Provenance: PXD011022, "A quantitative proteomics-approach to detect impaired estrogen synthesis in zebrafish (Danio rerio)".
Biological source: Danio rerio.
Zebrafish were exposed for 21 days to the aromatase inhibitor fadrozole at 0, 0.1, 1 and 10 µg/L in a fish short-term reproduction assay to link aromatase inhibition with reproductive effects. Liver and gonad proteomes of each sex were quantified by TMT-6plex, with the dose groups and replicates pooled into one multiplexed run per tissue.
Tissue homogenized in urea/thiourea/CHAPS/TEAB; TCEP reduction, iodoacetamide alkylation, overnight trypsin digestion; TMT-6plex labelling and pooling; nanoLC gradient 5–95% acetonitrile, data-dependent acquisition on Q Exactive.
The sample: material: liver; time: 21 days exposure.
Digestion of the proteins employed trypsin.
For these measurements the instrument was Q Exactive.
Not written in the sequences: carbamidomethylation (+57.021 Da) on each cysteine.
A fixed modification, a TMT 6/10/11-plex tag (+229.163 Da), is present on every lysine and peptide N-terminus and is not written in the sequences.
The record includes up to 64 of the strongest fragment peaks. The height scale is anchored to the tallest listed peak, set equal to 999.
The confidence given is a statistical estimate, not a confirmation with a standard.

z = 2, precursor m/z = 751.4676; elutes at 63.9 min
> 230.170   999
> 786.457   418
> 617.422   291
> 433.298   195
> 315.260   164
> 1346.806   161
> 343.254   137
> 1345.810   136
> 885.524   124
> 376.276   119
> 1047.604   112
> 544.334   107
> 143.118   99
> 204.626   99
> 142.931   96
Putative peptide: ISGGLEVLAGK (high)
Modifications: only the fixed ones
Molecular formula: C62[13C]8H122N14[15N]2O19
Theoretical neutral mass: 1500.9281 Da
Explained intensity: 78%
Bond coverage: 6 of 10
From protein: Acidic leucine-rich nuclear phosphoprotein 32 family member A (anp32a, Q7ZUP0)
Protein positions: 76-86
Precursor neutral mass: 1500.921 Da
Assignments: whole tag = 230.170, b6 = 786.457, y4 = 617.422, y2 = 433.298, a1 = 315.260, b1 = 343.254, b7 = 885.524, y1 = 376.276, b4 = 544.334